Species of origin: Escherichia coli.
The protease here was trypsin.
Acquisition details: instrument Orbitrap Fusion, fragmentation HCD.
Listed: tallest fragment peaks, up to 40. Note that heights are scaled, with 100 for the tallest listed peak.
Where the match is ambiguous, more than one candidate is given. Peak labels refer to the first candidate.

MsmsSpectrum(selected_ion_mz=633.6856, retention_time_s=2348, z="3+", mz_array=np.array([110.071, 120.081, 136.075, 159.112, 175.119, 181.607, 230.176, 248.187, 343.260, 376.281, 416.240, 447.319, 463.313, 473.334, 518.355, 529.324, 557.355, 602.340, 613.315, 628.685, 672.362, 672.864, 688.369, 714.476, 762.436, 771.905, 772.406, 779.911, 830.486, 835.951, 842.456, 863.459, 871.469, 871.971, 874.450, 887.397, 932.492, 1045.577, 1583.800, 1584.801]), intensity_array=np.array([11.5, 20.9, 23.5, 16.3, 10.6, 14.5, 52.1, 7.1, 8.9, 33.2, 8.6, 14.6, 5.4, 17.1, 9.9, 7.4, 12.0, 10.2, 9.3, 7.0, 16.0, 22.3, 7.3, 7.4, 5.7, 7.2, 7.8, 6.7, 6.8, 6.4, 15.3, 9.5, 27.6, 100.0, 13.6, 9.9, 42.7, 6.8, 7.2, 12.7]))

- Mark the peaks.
  376.281: y1, 447.319: y2, 518.355: y3, 416.240: b2, 529.324: b3, 842.456: b6, 120.081: imm. F, 136.075: imm. Y

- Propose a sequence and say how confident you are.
  [TMT6plex]-ADLPESFYTQAAK[TMT6plex] 99%